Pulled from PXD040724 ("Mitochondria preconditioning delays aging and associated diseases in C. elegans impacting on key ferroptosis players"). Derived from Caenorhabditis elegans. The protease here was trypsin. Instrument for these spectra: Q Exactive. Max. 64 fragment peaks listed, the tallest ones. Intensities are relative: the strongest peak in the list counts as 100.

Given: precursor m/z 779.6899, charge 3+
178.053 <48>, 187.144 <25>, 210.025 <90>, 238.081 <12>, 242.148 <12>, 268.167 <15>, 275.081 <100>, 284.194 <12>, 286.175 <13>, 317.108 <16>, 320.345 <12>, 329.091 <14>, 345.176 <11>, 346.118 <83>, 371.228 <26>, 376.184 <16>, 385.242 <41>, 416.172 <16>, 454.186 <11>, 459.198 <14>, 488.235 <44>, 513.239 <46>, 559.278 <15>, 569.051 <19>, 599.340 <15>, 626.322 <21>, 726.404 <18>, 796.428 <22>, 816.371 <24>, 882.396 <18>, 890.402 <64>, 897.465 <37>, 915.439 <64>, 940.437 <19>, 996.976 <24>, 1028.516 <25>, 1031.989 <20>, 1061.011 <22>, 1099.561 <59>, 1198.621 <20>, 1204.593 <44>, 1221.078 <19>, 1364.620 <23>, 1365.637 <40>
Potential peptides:
* NC(cam)ALVSNDVC(cam)SGYTAVLHNDK (almost certain)
Chemical formula: C96H153N29O35S2
Monoisotopic mass: 2336.0525 Da
Precursor mass error: -2.0 ppm
Bond coverage: 12 of 20
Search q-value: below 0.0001
Protein match: Fungal lipase-type domain-containing protein (CELE_F28H7.3, Q19891)
Protein's organism: Caenorhabditis elegans
Measured neutral mass: 2336.048 Da
Identified fragments: 376.184: y3, 513.239: y4, 626.322: y5, 796.428: y7, 897.465: y8, 559.278: y10(2+), 1204.593: y11, 1364.620: y12, 890.402: y16(2+), 1031.989: y19(2+), 275.081: b2, 346.118: b3, 459.198: b4, 1099.561: y10-H2O, 329.091: b3-NH3, 284.194: internal ALV, 317.108: internal SND, 371.228: internal ALVS, 385.242: internal TAVL, 416.172: internal VSND